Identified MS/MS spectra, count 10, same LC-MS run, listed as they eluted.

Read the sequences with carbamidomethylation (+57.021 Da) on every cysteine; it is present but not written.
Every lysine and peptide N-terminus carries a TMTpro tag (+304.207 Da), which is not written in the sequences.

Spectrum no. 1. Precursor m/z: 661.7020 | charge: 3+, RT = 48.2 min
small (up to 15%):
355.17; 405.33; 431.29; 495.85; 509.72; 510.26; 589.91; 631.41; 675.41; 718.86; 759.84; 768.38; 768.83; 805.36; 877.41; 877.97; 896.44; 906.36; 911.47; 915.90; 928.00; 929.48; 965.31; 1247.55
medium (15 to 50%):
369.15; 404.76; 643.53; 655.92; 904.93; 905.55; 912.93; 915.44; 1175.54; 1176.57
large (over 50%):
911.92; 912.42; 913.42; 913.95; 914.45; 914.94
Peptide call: KAPLCGNSVGTDR [secure]
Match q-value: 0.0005
Protein match: Oligoribonuclease (orn, A0ABY3WUG0)
Protein's organism: Streptomyces formicae
Stretches of unproven order: G6-N7, G10-D12
Fragment matches: 805.36 is y_8 | 965.31 is y_9 | 1175.54 is y_11 | 369.15 is b_1 2+ | 404.76 is b_2 2+ | 905.55 is b_3 | 509.72 is b_4 2+ | 589.91 is b_5 2+ | 675.41 is b_7 2+ | 718.86 is b_8 2+ | 768.38 is b_9 2+ | 904.93 is b_12 2+ | 431.29 is y_4-NH3 | 877.41 is a_3 | 759.84 is b_9-H2O 2+ or b_9-NH3 2+ | 896.44 is b_12-NH3 2+ or b_12-H2O 2+ | 655.92 is prec-H2O 3+ | 906.36 is b_3 M+1 | 1176.57 is y_11 M+1

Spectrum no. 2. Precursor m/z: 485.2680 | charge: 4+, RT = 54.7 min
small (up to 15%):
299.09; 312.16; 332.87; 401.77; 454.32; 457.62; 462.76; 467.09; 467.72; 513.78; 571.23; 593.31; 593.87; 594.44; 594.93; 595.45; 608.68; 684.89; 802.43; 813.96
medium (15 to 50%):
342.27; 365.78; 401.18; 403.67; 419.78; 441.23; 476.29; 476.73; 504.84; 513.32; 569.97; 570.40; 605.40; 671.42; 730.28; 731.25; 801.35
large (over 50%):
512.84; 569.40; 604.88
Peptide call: KTWLACEEHR [secure]
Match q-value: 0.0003
Stretches of unproven order: K1-T2, H9-R10
Fragment matches: 312.16 is y_2 | 441.23 is y_3 | 730.28 is y_5 | 365.78 is y_5 2+ | 801.35 is y_6 | 401.18 is y_6 2+ | 419.78 is b_2 2+ | 512.84 is b_3 2+ | 569.40 is b_4 2+ | 604.88 is b_5 2+ | 684.89 is b_6 2+ | 813.96 is b_8 2+ | 731.25 is y_5 M+1 | 802.43 is y_6 M+1

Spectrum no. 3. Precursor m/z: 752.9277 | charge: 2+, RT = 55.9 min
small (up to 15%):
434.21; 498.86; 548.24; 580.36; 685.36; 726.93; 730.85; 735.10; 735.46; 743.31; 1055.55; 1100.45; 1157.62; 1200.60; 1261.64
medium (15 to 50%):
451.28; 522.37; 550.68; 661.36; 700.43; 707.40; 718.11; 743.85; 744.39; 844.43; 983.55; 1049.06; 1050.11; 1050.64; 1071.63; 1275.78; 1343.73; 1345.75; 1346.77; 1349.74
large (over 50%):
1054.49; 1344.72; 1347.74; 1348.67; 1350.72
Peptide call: ENLTYEK [secure]
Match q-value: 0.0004
Stretches of unproven order: none
Fragment matches: 451.28 is y_1 | 580.36 is y_2 | 743.31 is y_3 | 844.43 is y_4 | 1071.63 is y_6 | 434.21 is b_1 | 548.24 is b_2 | 661.36 is b_3 | 1054.49 is b_6 | 743.85 is prec-H2O 2+ | 1055.55 is b_6 M+1

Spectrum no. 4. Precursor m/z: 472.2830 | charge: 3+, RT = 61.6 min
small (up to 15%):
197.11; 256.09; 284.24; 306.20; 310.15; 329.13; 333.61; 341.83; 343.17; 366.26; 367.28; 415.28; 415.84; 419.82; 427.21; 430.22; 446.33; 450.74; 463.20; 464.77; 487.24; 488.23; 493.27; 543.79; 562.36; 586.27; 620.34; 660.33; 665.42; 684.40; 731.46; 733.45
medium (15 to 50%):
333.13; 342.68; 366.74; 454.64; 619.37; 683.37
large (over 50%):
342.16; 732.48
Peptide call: SAVGLPVGTPGR [secure]
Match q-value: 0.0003
Protein match: Secreted protein (KY5_3374c, A0A291Q9U0)
Protein's organism: Streptomyces formicae
Stretches of unproven order: S1-A2, P10-R12
Fragment matches: 329.13 is y_3 | 430.22 is y_4 | 487.24 is y_5 | 586.27 is y_6 | 683.37 is y_7 | 342.16 is y_7 2+ | 463.20 is b_2 | 562.36 is b_3 | 619.37 is b_4 | 732.48 is b_5 | 366.74 is b_5 2+ | 415.28 is b_6 2+ | 464.77 is b_7 2+ | 493.27 is b_8 2+ | 543.79 is b_9 2+ | 333.13 is y_7-H2O 2+ | 488.23 is y_5 M+1 | 620.34 is b_4 M+1 | 684.40 is y_7 M+1 | 733.45 is b_5 M+1

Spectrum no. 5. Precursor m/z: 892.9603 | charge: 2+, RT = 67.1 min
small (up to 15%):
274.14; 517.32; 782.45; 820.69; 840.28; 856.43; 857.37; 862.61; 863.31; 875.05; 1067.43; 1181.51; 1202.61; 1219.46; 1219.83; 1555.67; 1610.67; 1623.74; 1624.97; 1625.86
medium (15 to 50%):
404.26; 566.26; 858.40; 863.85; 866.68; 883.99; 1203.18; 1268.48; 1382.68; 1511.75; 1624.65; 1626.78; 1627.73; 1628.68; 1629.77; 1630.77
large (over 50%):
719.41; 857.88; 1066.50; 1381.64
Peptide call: VLSDHFSEYEVR [secure]
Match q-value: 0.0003
Protein match: KanY protein (KY5_6795, A0A291QK33)
Protein's organism: Streptomyces formicae
Stretches of unproven order: S7-E8, Y9-E10
Fragment matches: 274.14 is y_2 | 566.26 is y_4 | 782.45 is y_6 | 1066.50 is y_8 | 1181.51 is y_9 | 1268.48 is y_10 | 1381.64 is y_11 | 404.26 is b_1 | 517.32 is b_2 | 719.41 is b_4 | 856.43 is b_5 | 1511.75 is b_10 | 1610.67 is b_11 | 883.99 is prec-H2O 2+ | 1067.43 is y_8 M+1

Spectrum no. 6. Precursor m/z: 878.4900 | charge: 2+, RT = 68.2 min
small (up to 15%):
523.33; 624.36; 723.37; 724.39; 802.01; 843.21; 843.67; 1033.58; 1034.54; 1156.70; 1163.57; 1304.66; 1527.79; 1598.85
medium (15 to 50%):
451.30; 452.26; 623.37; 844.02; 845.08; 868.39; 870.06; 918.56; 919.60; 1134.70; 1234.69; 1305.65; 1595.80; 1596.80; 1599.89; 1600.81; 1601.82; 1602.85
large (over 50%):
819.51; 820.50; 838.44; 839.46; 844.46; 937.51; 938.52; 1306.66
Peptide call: FAAEDVPVGDK [secure]
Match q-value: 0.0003
Protein match: Putative cytochrome P450 hydroxylase (KY5_3596, A0A291QAY8)
Protein's organism: Streptomyces formicae
Stretches of unproven order: A3-E4, G9-D10
Fragment matches: 451.30 is y_1 | 623.37 is y_3 | 819.51 is y_5 | 918.56 is y_6 | 1033.58 is y_7 | 1304.66 is y_10 | 523.33 is b_2 | 723.37 is b_4 | 838.44 is b_5 | 937.51 is b_6 | 1034.54 is b_7 | 1305.65 is b_10

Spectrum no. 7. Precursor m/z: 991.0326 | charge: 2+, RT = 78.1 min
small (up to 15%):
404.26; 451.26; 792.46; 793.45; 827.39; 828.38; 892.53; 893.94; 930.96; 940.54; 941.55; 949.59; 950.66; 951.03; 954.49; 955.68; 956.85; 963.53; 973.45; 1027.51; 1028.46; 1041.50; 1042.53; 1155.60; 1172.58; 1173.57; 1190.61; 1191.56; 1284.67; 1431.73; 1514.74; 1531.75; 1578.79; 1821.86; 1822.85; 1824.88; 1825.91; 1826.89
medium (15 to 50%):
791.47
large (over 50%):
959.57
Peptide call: VM(+15.99)FELSYPNEK [probable]
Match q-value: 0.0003
Protein match: Large ribosomal subunit protein uL16 (rplP, A0A291QDE3)
Protein's organism: Streptomyces formicae
Stretches of unproven order: M2-E4, P8-E10
Fragment matches: 451.26 is y_1 | 791.47 is y_4 | 954.49 is y_5 | 1041.50 is y_6 | 404.26 is b_1 | 827.39 is b_4 | 940.54 is b_5 | 1027.51 is b_6 | 1190.61 is b_7 | 1172.58 is b_7-H2O | 1173.57 is b_7-NH3 | 955.68 is y_5 M+1

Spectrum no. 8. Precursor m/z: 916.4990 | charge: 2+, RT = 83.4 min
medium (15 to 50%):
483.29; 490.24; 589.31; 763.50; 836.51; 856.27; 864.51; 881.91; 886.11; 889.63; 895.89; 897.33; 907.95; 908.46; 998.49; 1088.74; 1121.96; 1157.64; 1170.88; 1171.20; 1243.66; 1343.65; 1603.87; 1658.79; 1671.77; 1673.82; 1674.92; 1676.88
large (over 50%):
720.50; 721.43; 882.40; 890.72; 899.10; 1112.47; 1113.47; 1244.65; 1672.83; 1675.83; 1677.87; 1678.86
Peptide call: GQVSSAYDLTLFAR [probable]
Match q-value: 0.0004
Protein match: D-alanyl-D-alanine carboxypeptidase (KY5_4949c, A0A291QEN1)
Protein's organism: Streptomyces formicae
Stretches of unproven order: G1-Q2, Y7-D8, L9-R14
Fragment matches: 720.50 is y_6 | 998.49 is y_8 | 1243.66 is y_11 | 490.24 is b_2 | 589.31 is b_3 | 763.50 is b_5 | 1112.47 is b_8 | 908.46 is prec-NH3 2+

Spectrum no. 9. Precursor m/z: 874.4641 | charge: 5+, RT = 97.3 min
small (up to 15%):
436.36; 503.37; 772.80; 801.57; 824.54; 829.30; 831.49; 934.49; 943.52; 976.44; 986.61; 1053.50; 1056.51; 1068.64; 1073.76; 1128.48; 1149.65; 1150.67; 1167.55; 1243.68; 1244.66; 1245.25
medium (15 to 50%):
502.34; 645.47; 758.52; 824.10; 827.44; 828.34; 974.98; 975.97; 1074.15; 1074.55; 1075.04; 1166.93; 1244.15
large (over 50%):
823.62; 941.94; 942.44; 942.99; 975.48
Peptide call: GALVLLDYPDEEFTVSKPAGSSLFGNPQPSASNVPR [probable]
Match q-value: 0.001
Protein match: Peptidase M6-like domain-containing protein (KY5_8028c, A0A291QND1)
Protein's organism: Streptomyces formicae
Stretches of unproven order: G1-V4, L6-D7, P9-S16, P18-Q28, P29-R36
Fragment matches: 827.44 is y_8 | 942.44 is y_19 2+ | 772.80 is y_20 3+ | 1074.15 is y_28 3+ | 1128.48 is y_29 3+ | 645.47 is b_4 | 758.52 is b_5 | 986.61 is b_7 | 1243.68 is b_17 2+ | 828.34 is y_8 M+1

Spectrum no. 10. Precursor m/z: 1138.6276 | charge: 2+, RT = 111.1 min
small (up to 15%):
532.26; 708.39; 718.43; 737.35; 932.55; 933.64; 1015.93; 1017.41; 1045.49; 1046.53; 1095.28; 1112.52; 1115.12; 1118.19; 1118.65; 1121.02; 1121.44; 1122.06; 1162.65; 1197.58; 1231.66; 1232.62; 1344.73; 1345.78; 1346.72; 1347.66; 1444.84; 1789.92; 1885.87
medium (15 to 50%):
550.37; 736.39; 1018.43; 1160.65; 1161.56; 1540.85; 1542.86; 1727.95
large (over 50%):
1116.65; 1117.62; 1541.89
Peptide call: SGTWPVLDGESLLETVLR [probable]
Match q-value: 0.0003
Protein match: Phenylacetate-CoA oxygenase/reductase, PaaK subunit (KY5_4108c, A0A291QC90)
Protein's organism: Streptomyces formicae
Stretches of unproven order: S1-T3, P5-V6, G9-E10, S11-R18
Fragment matches: 1116.65 is y_10 | 1231.66 is y_11 | 1344.73 is y_12 | 1540.85 is y_14 | 550.37 is b_3 | 736.39 is b_4 | 932.55 is b_6 | 1045.49 is b_7 | 1160.65 is b_8 | 1346.72 is b_10 | 532.26 is b_3-H2O | 718.43 is b_4-H2O | 708.39 is a_4 | 737.35 is b_4 M+1 | 1345.78 is y_12 M+1 | 1347.66 is b_10 M+1

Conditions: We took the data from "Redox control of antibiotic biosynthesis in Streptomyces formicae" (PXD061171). Species sampled: Streptomyces formicae. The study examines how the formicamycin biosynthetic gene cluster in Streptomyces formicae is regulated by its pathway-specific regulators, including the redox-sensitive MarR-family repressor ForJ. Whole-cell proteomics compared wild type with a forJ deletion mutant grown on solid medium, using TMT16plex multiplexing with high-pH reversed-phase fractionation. Recorded for this sample: material: whole-cell biomass; medium: SFM agar; time: 5 days growth. Protease for the digest: trypsin. Spectra from Orbitrap Eclipse, fragmentation method CID. Fragment m/z values are accurate only to about 0.5.